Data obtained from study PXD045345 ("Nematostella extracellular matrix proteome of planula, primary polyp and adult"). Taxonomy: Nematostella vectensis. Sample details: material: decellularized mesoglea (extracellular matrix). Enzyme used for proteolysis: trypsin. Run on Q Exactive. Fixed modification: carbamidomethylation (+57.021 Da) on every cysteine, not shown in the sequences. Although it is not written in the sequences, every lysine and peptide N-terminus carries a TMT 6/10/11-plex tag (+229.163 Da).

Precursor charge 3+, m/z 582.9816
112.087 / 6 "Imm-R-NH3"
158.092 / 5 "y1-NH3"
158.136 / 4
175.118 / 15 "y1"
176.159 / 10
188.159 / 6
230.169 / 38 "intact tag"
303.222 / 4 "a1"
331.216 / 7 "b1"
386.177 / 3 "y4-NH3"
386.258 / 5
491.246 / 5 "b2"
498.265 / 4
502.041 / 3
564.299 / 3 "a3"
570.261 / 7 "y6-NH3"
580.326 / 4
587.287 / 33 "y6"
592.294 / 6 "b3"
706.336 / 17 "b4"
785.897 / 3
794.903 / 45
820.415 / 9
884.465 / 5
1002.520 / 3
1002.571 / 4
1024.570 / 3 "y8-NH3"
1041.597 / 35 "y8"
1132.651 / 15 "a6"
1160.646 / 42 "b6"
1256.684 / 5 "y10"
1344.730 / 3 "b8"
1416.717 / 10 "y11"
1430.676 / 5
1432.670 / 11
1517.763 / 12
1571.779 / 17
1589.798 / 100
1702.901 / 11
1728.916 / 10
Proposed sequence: TCTNPKPSNGGR
Confidence in the match: 99%
Error: -1.1 ppm; Matched intensity: 49%; Species: Nematostella vectensis; Measured neutral mass: 1745.923 Da; Order not fixed by the main ion series: P5-K6, P7-S8, N9-G11